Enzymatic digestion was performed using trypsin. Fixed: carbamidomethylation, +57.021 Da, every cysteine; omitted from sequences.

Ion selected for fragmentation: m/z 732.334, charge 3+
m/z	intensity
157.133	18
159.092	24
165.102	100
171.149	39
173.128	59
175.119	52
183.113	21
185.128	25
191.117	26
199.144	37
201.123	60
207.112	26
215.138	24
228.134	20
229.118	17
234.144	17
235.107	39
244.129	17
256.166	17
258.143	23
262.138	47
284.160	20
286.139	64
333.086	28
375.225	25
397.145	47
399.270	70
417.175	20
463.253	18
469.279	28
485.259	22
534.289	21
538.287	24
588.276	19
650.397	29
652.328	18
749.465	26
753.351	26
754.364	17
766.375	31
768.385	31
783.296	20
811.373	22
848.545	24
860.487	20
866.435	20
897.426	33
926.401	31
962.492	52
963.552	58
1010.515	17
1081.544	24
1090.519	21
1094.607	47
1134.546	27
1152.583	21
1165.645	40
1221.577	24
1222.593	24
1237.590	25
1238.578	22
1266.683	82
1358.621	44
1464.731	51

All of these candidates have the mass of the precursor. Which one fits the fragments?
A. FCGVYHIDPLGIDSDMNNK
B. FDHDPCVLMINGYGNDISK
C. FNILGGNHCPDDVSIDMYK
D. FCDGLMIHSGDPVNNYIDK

Answer: D
Matched b and y ions per candidate: 0 for A, 1 for B, 0 for C and 9 for D.

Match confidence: 99%
Annotation: 962.492: y8, 262.138: y2, 1358.621: y12, 766.375: y6, 1134.546: y10, 375.225: y3, 1221.577: y11, 538.287: y4, 652.328: y5, 244.129: y2-H2O
Likely also present: VVLAALEYAASTQK/2 at m/z 732.41, with 199.144: b2, 463.253: y4, 534.289: y5, 768.385: y7, 897.426: y8, 1010.515: y9, 1152.583: y11